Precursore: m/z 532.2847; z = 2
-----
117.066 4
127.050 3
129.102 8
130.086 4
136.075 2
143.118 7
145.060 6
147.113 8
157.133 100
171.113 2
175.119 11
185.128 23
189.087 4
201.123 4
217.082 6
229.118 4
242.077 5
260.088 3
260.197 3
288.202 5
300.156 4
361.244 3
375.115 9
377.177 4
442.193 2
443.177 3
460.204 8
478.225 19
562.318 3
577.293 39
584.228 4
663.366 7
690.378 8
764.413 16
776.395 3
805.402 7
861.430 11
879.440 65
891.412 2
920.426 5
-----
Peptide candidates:
  AIDTTNSTIK | firm, 99%
Molecular formula: C44H78N12O18 | Calculated mass: 1062.5557 Da | Intensity explained: 63% | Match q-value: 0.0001
Marked peaks: a(2) (157.133), y(8) (879.440), b(2) (185.128), y(7) (764.413), y(8)-18 (861.430), y(1)-18 (129.102), y(1) (147.113), y(6) (663.366), int. DT (217.082), y(1)-17 (130.086), int. ID (229.118), b(3) (300.156), int. ST (189.087), int. ID-28 (201.123), y(5) (562.318), y(2) (260.197), y(3) (361.244)

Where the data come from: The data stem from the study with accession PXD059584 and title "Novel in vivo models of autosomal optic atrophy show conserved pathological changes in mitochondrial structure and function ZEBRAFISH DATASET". Sample: Danio rerio. Conditions of this sample: material: larval heads. The peptides come from proteins digested with trypsin. Instrument | Q Exactive. The peak lists were processed by MaxQuant, which moves fragments of known charge to their 1+ m/z.